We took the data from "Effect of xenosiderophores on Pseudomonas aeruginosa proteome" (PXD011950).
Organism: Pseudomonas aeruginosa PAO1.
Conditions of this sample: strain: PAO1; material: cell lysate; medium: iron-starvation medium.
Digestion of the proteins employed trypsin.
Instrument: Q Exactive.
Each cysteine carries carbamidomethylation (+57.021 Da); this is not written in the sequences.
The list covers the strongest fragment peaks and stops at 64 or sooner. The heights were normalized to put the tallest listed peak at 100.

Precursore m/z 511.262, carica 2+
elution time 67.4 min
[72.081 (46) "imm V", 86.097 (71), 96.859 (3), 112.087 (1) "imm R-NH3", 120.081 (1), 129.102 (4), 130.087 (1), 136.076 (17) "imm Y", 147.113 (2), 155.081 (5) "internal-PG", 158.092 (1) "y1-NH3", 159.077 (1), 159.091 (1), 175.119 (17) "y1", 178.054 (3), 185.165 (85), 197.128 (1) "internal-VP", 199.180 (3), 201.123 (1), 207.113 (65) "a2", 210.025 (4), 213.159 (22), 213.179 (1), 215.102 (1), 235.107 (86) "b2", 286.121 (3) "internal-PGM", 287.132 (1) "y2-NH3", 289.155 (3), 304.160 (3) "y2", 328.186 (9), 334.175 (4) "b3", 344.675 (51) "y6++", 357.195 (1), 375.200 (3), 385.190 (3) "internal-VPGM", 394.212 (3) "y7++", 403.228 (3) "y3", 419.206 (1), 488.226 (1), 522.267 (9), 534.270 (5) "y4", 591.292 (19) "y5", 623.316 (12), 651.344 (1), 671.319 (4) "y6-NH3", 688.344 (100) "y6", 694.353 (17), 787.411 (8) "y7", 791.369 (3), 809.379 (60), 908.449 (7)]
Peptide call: AYVPGMVER (99%)
Mods: none
Calculated mass: 1020.5063 Da
Share of listed intensity explained: 57%
Cleavages seen: 7 of 8
Organism: Pseudomonas aeruginosa
Neutral mass: 1020.509 Da
Order taken from the database: A1-Y2